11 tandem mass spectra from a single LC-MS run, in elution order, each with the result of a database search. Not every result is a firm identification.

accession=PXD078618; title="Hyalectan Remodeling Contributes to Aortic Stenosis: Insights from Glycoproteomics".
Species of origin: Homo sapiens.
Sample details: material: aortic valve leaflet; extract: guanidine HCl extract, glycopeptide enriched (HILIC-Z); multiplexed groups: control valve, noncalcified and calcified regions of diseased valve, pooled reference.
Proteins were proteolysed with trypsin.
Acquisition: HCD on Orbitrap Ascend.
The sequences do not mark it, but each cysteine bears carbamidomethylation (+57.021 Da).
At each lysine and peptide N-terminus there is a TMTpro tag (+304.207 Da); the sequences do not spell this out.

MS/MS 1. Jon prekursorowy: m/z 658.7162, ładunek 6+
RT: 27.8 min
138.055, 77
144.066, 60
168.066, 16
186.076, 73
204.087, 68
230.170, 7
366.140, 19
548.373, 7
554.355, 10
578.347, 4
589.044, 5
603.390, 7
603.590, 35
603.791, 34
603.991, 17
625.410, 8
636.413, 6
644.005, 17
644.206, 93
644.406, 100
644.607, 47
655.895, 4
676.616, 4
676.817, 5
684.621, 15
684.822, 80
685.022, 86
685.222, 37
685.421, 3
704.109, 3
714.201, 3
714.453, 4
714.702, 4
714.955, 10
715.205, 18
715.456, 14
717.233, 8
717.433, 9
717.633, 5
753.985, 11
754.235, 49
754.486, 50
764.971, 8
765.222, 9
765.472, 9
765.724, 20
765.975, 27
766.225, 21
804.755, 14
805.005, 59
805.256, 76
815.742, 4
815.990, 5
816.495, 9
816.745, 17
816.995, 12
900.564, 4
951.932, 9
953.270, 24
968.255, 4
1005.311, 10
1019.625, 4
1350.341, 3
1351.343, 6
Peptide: no confident match

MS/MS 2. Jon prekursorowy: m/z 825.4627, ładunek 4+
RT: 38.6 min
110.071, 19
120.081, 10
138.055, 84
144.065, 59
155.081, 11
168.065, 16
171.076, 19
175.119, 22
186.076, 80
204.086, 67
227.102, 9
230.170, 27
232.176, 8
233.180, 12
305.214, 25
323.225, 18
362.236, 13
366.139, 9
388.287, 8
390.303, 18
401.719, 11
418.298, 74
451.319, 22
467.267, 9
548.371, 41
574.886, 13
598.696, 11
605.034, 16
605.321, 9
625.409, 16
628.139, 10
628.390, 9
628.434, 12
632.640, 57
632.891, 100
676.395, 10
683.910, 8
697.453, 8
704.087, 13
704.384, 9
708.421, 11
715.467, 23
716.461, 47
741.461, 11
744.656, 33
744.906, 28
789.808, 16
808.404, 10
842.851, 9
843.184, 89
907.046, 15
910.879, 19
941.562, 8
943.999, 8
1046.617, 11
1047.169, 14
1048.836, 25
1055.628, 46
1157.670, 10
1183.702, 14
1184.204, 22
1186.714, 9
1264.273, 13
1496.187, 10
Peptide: IPLSPEVTHTKPAPK with O-linked sugar of composition HexNAc3Hex1 (+771.291 Da); the site is not settled, probability 90%
Annotated peaks: 110.071: immonium H, 138.055: oxonium HexNAc fragment, 144.065: oxonium HexNAc fragment, 168.065: oxonium HexNAc-2H2O, 186.076: oxonium HexNAc-H2O, 204.086: oxonium HexNAc, 227.102: int(PE), 305.214: cleaved tag, 366.139: oxonium HexHexNAc, 390.303: a1, 418.298: b1, 451.319: y1, 548.371: y2, 574.886: y5^2+, 605.034: y11^3+, 625.409: y6^2+, 628.434: b3, 632.640: Y0^4+, 632.891: Y0^4+ isotope, 697.453: b4-H2O, 704.087: y14^3+, 715.467: b4, 716.461: y4, 843.184: Y0^3+, 907.046: y11^2+, 910.879: Y1^3+, 941.562: b6, 1046.617: y14-H2O^2+, 1055.628: y14^2+, 1264.273: Y0^2+

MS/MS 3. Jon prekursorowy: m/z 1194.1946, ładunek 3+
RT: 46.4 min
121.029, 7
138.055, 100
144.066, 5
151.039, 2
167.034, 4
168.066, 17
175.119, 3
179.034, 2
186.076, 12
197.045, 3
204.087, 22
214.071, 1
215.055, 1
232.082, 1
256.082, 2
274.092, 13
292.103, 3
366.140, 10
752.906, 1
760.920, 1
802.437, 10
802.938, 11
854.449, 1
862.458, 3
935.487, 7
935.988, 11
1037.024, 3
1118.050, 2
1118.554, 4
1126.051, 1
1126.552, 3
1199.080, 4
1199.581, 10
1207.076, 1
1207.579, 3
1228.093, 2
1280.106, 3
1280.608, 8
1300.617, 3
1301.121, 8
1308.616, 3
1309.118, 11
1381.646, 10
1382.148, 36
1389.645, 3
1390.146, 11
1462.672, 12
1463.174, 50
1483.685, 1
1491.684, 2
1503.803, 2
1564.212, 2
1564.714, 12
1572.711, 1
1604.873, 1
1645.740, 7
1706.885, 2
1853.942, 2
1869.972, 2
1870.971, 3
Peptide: unassigned

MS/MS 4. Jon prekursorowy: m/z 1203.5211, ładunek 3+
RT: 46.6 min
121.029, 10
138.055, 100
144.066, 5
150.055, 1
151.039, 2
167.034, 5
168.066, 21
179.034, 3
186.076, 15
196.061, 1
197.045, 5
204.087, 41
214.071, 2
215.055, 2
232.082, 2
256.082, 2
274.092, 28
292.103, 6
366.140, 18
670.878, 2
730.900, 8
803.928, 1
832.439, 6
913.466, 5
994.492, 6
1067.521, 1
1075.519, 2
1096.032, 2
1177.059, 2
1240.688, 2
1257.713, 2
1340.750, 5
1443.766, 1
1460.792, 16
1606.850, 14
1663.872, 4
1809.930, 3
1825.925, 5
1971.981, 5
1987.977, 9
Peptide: unassigned

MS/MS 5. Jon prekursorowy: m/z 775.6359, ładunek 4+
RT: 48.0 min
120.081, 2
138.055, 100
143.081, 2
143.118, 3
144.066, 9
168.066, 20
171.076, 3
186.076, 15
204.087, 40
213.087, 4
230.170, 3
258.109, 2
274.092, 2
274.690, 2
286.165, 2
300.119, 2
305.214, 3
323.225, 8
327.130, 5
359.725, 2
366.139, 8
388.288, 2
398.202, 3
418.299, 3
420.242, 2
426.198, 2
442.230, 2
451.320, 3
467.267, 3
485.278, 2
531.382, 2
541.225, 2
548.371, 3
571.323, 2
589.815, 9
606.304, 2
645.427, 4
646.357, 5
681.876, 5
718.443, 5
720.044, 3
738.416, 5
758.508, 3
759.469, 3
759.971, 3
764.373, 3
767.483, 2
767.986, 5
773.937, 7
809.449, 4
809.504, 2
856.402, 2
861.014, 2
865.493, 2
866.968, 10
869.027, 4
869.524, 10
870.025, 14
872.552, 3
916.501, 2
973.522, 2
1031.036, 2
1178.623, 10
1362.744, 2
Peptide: LLNINPNK, glycosylated (about 1566 Da of glycan, composition uncertain), probability 90%
Annotated peaks: 138.055: oxonium HexNAc fragment, 144.066: oxonium HexNAc fragment, 168.066: oxonium HexNAc-2H2O, 186.076: oxonium HexNAc-H2O, 204.087: oxonium HexNAc, 305.214: cleaved tag, 366.139: oxonium HexHexNAc, 418.299: b1, 451.320: y1, 531.382: b2, 645.427: b3, 758.508: b4, 767.483: Y0^2+, 869.027: Y1^2+, 872.552: b5

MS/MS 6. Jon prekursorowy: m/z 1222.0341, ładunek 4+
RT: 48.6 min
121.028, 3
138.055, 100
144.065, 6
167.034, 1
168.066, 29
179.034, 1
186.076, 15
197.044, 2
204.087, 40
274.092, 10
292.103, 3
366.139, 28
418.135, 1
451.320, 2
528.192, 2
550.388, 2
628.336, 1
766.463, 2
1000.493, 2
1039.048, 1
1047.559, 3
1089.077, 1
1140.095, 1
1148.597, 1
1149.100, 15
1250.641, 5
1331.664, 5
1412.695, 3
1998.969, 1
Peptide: EGHFYYNISEVK, glycosylated (about 2791 Da of glycan, composition uncertain), probability 90%
Annotated peaks: 138.055: oxonium HexNAc fragment, 144.065: oxonium HexNAc fragment, 168.066: oxonium HexNAc-2H2O, 186.076: oxonium HexNAc-H2O, 204.087: oxonium HexNAc, 366.139: oxonium HexHexNAc, 451.320: y1, 528.192: oxonium Hex2HexNAc, 550.388: y2, 628.336: b3, 766.463: y4, 1047.559: Y0^2+, 1149.100: Y1^2+, 1250.641: Y2^2+, 1331.664: Y3^2+, 1412.695: Y4^2+

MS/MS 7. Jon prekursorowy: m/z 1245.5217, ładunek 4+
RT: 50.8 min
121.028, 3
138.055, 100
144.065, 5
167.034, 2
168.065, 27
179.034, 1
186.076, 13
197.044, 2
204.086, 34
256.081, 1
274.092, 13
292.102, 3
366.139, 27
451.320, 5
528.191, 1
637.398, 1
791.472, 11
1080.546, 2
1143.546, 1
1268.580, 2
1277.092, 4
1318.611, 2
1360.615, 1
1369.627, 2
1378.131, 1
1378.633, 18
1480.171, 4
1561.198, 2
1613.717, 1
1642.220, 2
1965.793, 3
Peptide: GNFSTEGCGCVCEPGWK plus an N-glycan near 2426 Da; its composition is open, probability 90%
Annotated peaks: 138.055: oxonium HexNAc fragment, 144.065: oxonium HexNAc fragment, 168.065: oxonium HexNAc-2H2O, 186.076: oxonium HexNAc-H2O, 204.086: oxonium HexNAc, 366.139: oxonium HexHexNAc, 451.320: y1, 528.191: oxonium Hex2HexNAc, 637.398: y2, 791.472: y4, 1080.546: y6, 1277.092: Y0^2+, 1480.171: Y2^2+, 1561.198: Y3^2+, 1613.717: y11, 1642.220: Y4^2+

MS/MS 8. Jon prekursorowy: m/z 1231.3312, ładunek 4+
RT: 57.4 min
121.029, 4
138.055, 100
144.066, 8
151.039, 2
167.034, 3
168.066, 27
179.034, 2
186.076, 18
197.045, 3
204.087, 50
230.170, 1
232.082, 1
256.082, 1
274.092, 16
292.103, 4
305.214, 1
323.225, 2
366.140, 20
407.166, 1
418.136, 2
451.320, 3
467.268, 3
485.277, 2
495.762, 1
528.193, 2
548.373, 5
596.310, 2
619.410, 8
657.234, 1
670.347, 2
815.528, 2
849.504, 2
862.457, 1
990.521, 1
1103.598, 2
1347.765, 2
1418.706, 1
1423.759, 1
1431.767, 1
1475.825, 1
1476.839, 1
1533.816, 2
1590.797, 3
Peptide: unassigned

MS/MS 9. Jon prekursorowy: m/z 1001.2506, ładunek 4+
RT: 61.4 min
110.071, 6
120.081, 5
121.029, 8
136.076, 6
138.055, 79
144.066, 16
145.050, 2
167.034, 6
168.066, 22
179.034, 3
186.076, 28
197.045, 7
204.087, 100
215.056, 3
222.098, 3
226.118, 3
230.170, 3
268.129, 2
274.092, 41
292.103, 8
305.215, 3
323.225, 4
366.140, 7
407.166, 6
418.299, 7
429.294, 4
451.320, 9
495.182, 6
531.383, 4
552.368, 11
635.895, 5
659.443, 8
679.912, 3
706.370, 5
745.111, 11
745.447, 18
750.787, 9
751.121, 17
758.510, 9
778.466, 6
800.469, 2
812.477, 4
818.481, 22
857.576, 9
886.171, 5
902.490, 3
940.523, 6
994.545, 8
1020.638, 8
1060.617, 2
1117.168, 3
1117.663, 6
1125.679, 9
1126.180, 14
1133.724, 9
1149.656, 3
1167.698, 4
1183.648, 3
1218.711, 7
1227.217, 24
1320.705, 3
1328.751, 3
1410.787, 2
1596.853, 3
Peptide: LLQVVYLHSNN[Glycan:HexNAc4Hex4NeuAc1]ITK, probability 90%
Annotated peaks: 110.071: immonium H, 136.076: immonium Y, 138.055: oxonium HexNAc fragment, 144.066: oxonium HexNAc fragment, 168.066: oxonium HexNAc-2H2O, 186.076: oxonium HexNAc-H2O, 204.087: oxonium HexNAc, 274.092: oxonium NeuAc-H2O, 292.103: oxonium NeuAc, 305.215: cleaved tag, 366.140: oxonium HexHexNAc, 418.299: b1, 451.320: y1, 531.383: b2, 552.368: y2, 635.895: b8^2+, 659.443: b3, 750.787: Y0^3+, 751.121: Y0^3+ isotope, 758.510: b4, 818.481: Y1^3+, 857.576: b5, 886.171: Y2^3+, 1020.638: b6, 1125.679: Y0^2+, 1126.180: Y0^2+ isotope, 1133.724: b7, 1227.217: Y1^2+, 1328.751: Y2^2+

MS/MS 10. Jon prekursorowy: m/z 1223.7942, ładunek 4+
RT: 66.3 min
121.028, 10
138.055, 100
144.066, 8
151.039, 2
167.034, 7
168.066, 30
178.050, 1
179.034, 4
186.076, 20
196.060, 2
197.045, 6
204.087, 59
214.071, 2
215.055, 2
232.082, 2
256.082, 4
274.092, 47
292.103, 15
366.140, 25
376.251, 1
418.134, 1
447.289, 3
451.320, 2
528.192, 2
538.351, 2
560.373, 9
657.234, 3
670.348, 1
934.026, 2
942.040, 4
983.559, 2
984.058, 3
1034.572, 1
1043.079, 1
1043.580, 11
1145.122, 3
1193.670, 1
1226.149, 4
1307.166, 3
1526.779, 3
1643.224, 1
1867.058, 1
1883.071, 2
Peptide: AAIPSALDTNSSK plus an N-glycan near 3009 Da; its composition is open, probability 90%
Annotated peaks: 138.055: oxonium HexNAc fragment, 144.066: oxonium HexNAc fragment, 168.066: oxonium HexNAc-2H2O, 186.076: oxonium HexNAc-H2O, 204.087: oxonium HexNAc, 274.092: oxonium NeuAc-H2O, 292.103: oxonium NeuAc, 366.140: oxonium HexHexNAc, 376.251: b1, 447.289: b2, 451.320: y1, 528.192: oxonium Hex2HexNAc, 538.351: y2, 560.373: b3, 657.234: oxonium HexHexNAcNeuAc, 942.040: Y0^2+, 1043.580: Y1^2+, 1145.122: Y2^2+, 1226.149: Y3^2+, 1307.166: Y4^2+, 1883.071: Y0

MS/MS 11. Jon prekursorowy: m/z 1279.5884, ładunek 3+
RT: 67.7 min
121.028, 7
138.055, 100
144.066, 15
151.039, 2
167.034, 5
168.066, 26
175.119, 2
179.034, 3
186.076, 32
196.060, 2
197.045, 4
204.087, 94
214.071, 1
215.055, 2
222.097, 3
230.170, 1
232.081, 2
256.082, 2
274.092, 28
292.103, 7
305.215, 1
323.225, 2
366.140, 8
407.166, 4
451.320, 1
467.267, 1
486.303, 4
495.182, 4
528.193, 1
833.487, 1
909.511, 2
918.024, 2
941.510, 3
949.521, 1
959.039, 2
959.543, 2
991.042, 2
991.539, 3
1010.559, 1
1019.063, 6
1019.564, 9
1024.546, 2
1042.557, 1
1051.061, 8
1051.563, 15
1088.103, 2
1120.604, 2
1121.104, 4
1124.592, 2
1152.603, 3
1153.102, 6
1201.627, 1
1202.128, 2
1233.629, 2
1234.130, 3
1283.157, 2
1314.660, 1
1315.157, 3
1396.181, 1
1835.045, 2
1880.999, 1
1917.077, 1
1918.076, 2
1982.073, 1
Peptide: M[Oxidation]IENGSLSFLPTLR, glycosylated (about 1939 Da of glycan, composition uncertain), probability 90%
Annotated peaks: 138.055: oxonium HexNAc fragment, 144.066: oxonium HexNAc fragment, 168.066: oxonium HexNAc-2H2O, 175.119: y1, 186.076: oxonium HexNAc-H2O, 204.087: oxonium HexNAc, 274.092: oxonium NeuAc-H2O, 292.103: oxonium NeuAc, 305.215: cleaved tag, 366.140: oxonium HexHexNAc, 486.303: y4, 528.193: oxonium Hex2HexNAc, 833.487: y7, 949.521: Y0^2+, 1051.061: Y1^2+, 1051.563: Y1^2+ isotope, 1124.592: a8, 1152.603: b8, 1233.629: Y3^2+, 1234.130: Y3^2+ isotope, 1314.660: Y4^2+, 1315.157: Y4^2+ isotope